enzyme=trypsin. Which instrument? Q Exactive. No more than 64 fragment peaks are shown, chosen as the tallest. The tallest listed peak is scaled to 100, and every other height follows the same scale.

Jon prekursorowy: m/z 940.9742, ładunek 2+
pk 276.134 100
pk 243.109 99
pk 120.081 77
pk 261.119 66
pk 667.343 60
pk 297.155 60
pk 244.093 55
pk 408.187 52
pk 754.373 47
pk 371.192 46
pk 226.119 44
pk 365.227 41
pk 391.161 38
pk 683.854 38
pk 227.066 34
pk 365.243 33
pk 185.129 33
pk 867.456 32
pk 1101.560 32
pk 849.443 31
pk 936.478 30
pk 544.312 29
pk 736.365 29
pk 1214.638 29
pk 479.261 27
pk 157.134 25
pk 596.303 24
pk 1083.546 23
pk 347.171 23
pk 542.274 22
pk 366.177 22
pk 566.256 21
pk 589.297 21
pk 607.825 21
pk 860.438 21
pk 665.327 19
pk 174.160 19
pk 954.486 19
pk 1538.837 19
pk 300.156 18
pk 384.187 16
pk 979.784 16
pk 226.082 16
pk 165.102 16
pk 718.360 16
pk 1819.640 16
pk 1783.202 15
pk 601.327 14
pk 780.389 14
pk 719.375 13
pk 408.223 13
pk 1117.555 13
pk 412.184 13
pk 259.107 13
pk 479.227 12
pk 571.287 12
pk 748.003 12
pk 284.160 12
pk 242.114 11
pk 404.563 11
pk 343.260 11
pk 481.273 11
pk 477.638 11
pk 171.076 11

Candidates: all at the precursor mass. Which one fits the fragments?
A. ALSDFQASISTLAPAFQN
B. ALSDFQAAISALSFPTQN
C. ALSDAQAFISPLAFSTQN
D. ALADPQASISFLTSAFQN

Best fit: D
Matches (b and y ions) = 4 for A, 2 for B, 5 for C and 14 for D.

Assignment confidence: 99%
Peak assignments:
276.134 → internal FQ
243.109 → y2-H2O
120.081 → imm(F)
261.119 → y2
667.343 → b7
297.155 → internal PQA
244.093 → y2-NH3
408.187 → y3
754.373 → b8
371.192 → b4
226.119 → internal PQ
391.161 → y3-NH3
185.129 → b2
867.456 → b9
1101.560 → b11
849.443 → b9-H2O
936.478 → b10-H2O
736.365 → b8-H2O
1214.638 → b12
157.134 → a2
596.303 → b6
1083.546 → b11-H2O
347.171 → internal AFQ
566.256 → y5
954.486 → b10
300.156 → internal LAD
384.187 → internal PQAS
780.389 → y7
412.184 → internal ADPQ
479.227 → y4